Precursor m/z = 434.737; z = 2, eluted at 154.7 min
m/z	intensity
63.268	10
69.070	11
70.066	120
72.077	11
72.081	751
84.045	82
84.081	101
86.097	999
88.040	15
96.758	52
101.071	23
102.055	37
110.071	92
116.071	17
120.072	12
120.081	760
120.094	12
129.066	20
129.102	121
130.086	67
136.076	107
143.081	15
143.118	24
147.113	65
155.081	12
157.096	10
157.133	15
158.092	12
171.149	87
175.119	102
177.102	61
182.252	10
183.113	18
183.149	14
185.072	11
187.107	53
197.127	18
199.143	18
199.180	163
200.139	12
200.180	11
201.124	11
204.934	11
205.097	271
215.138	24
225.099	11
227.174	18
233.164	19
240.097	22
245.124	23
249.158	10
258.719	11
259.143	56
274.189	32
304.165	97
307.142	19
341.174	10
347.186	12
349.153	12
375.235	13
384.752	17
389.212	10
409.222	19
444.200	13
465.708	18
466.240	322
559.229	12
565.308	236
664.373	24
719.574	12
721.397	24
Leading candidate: FGVVGFSR - 99%
Mods: none
Formula: C41H61N11O10
Monoisotopic mass: 867.4603 Da
Share of listed intensity explained: 53%
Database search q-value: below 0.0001
From protein: 15-hydroxyprostaglandin dehydrogenase [NAD(+)] (TRIADDRAFT_55815, B3RVX9)
Protein positions: 165-172
Precursor neutral mass: 867.459 Da
Annotated peaks: immonium F = 120.08; immonium V = 72.08; y4 = 466.24; b2 = 205.10; y5 = 565.31; int. GV-CO = 129.10; y1 = 175.12; b3 = 304.17; int. VV-CO = 171.15; a2 = 177.10; y7 = 721.40; y6 = 664.37; y2-NH3 = 245.12; y3 = 409.22; int. VV = 199.14; y1-NH3 = 158.09; int. GV = 157.10

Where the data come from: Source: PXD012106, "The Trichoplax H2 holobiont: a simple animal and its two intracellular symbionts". Sample origin: Trichoplax sp. H2. The proteins were cleaved with trypsin. The mass spectrometer used was Q Exactive, with HCD as the fragmentation method.